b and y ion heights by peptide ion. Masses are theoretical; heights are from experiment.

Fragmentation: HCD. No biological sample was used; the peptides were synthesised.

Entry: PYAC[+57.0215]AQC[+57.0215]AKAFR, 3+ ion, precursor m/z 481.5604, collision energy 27
175.119:300 <y1>
261.123:1300 <b2>
322.187:300 <y2>
332.160:500 <b3>
376.697:300 <y6²⁺>
393.224:900 <y3>
440.727:300 <y7²⁺>
476.245:1100 <y8²⁺>
492.191:300 <b4>
521.319:800 <y4>
556.260:3601 <y9²⁺>
563.228:200 <b5>
591.779:10000 <y10²⁺>
592.357:400 <y5>
673.311:6699 <y11²⁺>
691.287:200 <b6>
752.387:1400 <y6>
880.446:700 <y7>
951.483:1000 <y8>
1111.514:300 <y9>

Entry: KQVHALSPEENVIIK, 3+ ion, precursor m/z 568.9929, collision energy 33
147.113:3301 <y1>
247.148:4500 <b4²⁺>
257.161:200 <b2>
260.197:3000 <y2>
282.666:3999 <b5²⁺>
339.208:2400 <b6²⁺>
356.229:800 <b3>
373.281:1400 <y3>
382.724:2800 <b7²⁺>
422.742:300 <y7²⁺>
431.251:500 <b8²⁺>
471.269:10000 <y8²⁺>
493.288:3899 <b4>
495.772:600 <b9²⁺>
514.785:1300 <y9²⁺>
560.293:1100 <b10²⁺>
564.325:4900 <b5>
586.392:1000 <y5>
617.315:2300 <b11²⁺>
666.849:1000 <b12²⁺>
675.375:300 <y12²⁺>
677.409:1700 <b6>
715.435:2400 <y6>
723.391:200 <b13²⁺>
764.441:2600 <b7>
779.933:200 <b14²⁺>
844.477:2700 <y7>
941.530:5200 <y8>
990.537:200 <b9>
1028.562:2400 <y9>
1119.579:200 <b10>
1141.646:400 <y10>
1212.683:200 <y11>
1233.622:200 <b11>
1332.691:100 <b12>

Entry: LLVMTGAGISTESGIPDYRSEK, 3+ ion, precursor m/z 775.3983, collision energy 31
147.113:1200 <y1>
227.175:10000 <b2>
326.244:2800 <b3>
447.719:1500 <y7²⁺>
682.352:4199 <y5>
691.333:600 <y12²⁺>
734.849:1500 <y13²⁺>
791.391:700 <y14²⁺>
797.379:500 <y6>
819.902:1801 <y15²⁺>
855.421:1400 <y16²⁺>
883.931:3899 <y17²⁺>
894.432:8799 <y7>
934.455:6001 <y18²⁺>
999.975:5898 <y19²⁺>
1049.510:5000 <y20²⁺>
1064.537:1200 <y9>
1106.052:600 <y21²⁺>
1151.569:1801 <y10>
1280.612:1100 <y11>
1381.659:900 <y12>
1468.691:2100 <y13>
1638.797:500 <y15>

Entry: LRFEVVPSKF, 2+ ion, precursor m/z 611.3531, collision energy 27
166.086:300 <y1>
270.192:100 <b2>
294.181:1000 <y2>
381.213:200 <y3>
478.266:2900 <y4>
528.814:100 <b9²⁺>
546.303:300 <b4>
577.334:300 <y5>
645.372:1400 <b5>
744.440:10000 <b6>
928.525:2700 <b8>
952.514:200 <y8>
1056.620:300 <b9>

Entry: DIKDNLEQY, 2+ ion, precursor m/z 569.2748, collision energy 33
182.081:10000 <y1>
229.118:1200 <b2>
310.140:2300 <y2>
357.213:400 <b3>
414.709:300 <b7²⁺>
472.240:1400 <b4>
586.283:5400 <b5>
666.309:200 <y5>
699.367:4800 <b6>
828.410:2700 <b7>
909.431:2300 <y7>
956.468:1100 <b8>

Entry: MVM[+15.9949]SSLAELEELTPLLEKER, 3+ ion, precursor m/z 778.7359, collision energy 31
175.119:800 <y1>
231.116:2700 <b2>
304.162:400 <y2>
378.152:2100 <b3>
432.257:800 <y3>
442.764:2500 <y7²⁺>
465.184:300 <b4>
493.287:800 <y8²⁺>
549.830:200 <y9²⁺>
552.216:200 <b5>
561.299:1100 <y4>
614.351:400 <y10²⁺>
665.300:300 <b6>
674.383:1100 <y5>
678.872:500 <y11²⁺>
735.414:800 <y12²⁺>
736.337:400 <b7>
787.467:400 <y6>
799.935:900 <y13²⁺>
835.454:2000 <y14²⁺>
865.379:1000 <b8>
884.520:10000 <y7>
891.996:1200 <y15²⁺>
935.512:1600 <y16²⁺>
978.463:300 <b9>
979.028:2700 <y17²⁺>
985.568:4099 <y8>
1052.546:2600 <y18²⁺>
1098.652:1899 <y9>
1102.080:300 <y19²⁺>
1107.506:300 <b10>
1227.694:1700 <y10>
1236.549:300 <b11>
1356.737:1400 <y11>
1469.821:600 <y12>
1598.864:300 <y13>

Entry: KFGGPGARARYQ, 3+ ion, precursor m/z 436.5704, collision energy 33
147.076:200 <y1>
276.171:100 <b2>
310.140:100 <y2>
459.749:200 <y8²⁺>
488.260:300 <y9²⁺>
516.770:6001 <y10²⁺>
537.278:200 <y4>
590.305:10000 <y11²⁺>